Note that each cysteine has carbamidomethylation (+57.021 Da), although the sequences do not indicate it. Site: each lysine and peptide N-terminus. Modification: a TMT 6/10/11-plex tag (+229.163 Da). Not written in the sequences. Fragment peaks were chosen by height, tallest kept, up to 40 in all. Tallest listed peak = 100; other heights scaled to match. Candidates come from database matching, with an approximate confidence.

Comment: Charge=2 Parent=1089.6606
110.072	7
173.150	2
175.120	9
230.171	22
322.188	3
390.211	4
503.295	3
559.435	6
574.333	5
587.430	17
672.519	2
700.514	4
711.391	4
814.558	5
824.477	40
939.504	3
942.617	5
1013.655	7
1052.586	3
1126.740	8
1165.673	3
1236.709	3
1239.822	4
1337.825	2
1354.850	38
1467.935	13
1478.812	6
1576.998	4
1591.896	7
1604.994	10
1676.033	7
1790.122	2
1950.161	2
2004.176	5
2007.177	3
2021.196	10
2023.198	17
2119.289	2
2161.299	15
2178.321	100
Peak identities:
175.120,y1
390.211,y4
503.295,y5
574.333,y6
711.391,y7
824.477,y8
939.504,y9
1052.586,y10
1165.673,y11
1236.709,y12
1478.812,y14
1591.896,y15
587.430,b1
700.514,b2
814.558,b3
942.617,b4
1013.655,b5
1126.740,b6
1239.822,b7
1354.850,b8
1467.935,b9
1604.994,b10
1676.033,b11
1337.825,b8-NH3
559.435,a1
672.519,a2
1576.998,a10
2178.321,precursor
322.188,LHA internal
110.072,immonium H
230.171,whole tag
Proposed peptides:
* KLNQALLDLHALGSAR (0.99)
Formula: C91[13C]8H170N26[15N]2O26 | Calculated monoisotopic mass: 2177.3050 Da | Bonds covered: 13 of 15 | Protein match: Ferritin light chain (FTL, P02792) | Protein's organism: Homo sapiens | Neutral mass: 2177.307 Da

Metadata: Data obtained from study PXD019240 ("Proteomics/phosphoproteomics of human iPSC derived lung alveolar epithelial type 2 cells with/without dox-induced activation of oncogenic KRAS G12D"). The biological source of the sample is Homo sapiens. Sample details: strain: iPSC line with NKX2-1 GFP and SFTPC tdTomato reporters; material: iPSC-derived alveolar epithelial type 2 cells; genotype: doxycycline-inducible KRAS G12D in AAVS1; extract: whole proteome; tmt mix: doxycycline vs vehicle. Enzyme: trypsin. The instrument in this experiment was Q Exactive HF-X. Multiply charged fragments may be listed at their singly charged m/z, since the data were charge-deconvoluted.